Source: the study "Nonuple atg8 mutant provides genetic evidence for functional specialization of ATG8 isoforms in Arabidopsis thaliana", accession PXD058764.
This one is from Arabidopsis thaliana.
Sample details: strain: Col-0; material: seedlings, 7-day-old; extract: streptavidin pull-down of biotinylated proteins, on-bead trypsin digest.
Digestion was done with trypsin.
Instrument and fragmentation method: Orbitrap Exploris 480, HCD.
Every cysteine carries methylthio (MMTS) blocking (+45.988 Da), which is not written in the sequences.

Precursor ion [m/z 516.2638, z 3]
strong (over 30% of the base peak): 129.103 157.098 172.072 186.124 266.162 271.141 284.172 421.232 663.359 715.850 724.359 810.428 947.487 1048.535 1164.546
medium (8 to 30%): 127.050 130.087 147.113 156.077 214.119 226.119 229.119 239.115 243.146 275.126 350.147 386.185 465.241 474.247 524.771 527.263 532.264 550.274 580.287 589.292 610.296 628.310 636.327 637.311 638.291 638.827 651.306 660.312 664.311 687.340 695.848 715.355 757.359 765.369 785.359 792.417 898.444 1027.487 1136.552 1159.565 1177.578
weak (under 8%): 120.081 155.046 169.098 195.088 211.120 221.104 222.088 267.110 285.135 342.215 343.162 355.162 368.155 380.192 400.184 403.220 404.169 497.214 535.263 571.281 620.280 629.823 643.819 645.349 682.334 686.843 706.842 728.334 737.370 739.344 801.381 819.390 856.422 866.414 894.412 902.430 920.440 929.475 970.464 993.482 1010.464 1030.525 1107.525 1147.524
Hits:
1. VGNVETHFIEHHK (99%)
PTMs: none
Calculated mass: 1545.7688 Da
Explained intensity: 73%
Backbone bonds with an ion: 12 of 12
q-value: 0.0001
Observed mass: 1545.770 Da
Residues whose order the peaks leave open: none
Assignments: 147.11 is y1 | 284.17 is y2 | 421.23 is y3 | 211.12 is y3++ | 550.27 is y4 | 663.36 is y5 | 810.43 is y6 | 947.49 is y7 | 474.25 is y7++ | 1048.54 is y8 | 524.77 is y8++ | 1177.58 is y9 | 589.29 is y9++ | 638.83 is y10++ | 695.85 is y11++ | 724.36 is y12++ | 157.10 is b2 | 271.14 is b3 | 130.09 is y1-NH3 | 266.16 is y2-H2O | 403.22 is y3-H2O | 532.26 is y4-H2O | 645.35 is y5-H2O | 792.42 is y6-H2O | 929.48 is y7-H2O | 465.24 is y7-H2O++ | 1030.53 is y8-H2O | 1159.57 is y9-H2O | 580.29 is y9-H2O++ | 629.82 is y10-H2O++ | 686.84 is y11-H2O++ | 687.34 is y11-NH3++ | 715.36 is y12-H2O++ | 715.85 is y12-NH3++ | 866.41 is b8-H2O | 129.10 is a2 | 243.15 is a3 | 172.07 is int. GN | 186.12 is int. NV-CO | 214.12 is int. NV | 221.10 is int. TH-H2O | 229.12 is int. VE | 239.12 is int. TH | 267.11 is int. EH | 275.13 is int. HH | 285.14 is int. HF | 343.16 is int. NVE | 350.15 is int. ETH-H2O | 368.16 is int. ETH | 380.19 is int. IEH | 386.19 is int. THF | 400.18 is int. GNVE | 404.17 is int. EHH | 527.26 is int. HFIE | 120.08 is immonium F